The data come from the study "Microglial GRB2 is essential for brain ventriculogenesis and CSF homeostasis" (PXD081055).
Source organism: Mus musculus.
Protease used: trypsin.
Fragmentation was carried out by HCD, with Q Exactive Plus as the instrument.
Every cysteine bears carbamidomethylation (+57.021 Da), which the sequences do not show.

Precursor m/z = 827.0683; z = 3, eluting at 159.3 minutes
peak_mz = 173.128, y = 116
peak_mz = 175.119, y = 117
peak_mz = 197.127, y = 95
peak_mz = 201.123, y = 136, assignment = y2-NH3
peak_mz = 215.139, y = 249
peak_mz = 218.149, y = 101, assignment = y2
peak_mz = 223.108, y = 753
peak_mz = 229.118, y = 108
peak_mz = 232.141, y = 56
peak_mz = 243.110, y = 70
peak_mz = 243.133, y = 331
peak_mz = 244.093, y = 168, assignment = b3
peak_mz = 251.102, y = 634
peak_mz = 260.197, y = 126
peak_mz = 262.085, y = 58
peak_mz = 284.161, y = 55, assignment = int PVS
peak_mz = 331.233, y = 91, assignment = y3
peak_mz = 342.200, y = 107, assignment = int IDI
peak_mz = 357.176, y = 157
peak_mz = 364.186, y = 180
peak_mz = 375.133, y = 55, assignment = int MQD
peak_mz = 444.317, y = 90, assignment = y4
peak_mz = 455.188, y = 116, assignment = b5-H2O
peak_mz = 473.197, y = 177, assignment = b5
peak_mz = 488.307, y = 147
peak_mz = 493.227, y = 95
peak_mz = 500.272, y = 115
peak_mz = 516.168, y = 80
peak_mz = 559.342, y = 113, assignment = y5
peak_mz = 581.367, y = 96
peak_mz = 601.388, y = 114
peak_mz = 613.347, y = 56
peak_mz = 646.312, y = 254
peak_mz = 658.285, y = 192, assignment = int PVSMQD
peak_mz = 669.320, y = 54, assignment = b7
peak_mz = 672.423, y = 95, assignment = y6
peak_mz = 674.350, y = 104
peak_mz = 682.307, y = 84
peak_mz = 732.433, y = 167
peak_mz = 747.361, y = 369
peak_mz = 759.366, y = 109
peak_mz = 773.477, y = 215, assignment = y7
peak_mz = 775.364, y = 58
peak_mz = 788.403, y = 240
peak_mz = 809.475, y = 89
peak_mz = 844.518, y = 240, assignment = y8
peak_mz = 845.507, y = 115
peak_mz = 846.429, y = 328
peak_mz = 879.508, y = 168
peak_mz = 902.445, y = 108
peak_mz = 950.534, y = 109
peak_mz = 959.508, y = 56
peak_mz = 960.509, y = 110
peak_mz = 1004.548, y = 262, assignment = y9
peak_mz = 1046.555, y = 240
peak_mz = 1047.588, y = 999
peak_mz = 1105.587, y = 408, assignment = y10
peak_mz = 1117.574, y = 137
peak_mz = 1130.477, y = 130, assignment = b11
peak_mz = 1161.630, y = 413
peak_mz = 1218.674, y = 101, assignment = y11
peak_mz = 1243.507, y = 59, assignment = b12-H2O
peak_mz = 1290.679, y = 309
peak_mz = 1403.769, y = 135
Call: ADGQTPVSMQDMLTCATIDILAK
Conf.: 0.99
Elemental formula: C103H175N27O37S3
Calculated monoisotopic mass: 2478.1804 Da
Mass error: +1.1 ppm
Share of listed intensity explained: 26%
Backbone bonds with an ion: 14 of 22
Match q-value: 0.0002
Protein match: Cholesterol 24-hydroxylase (Cyp46a1, Q9WVK8)
Organism: Mus musculus
Neutral mass: 2478.183 Da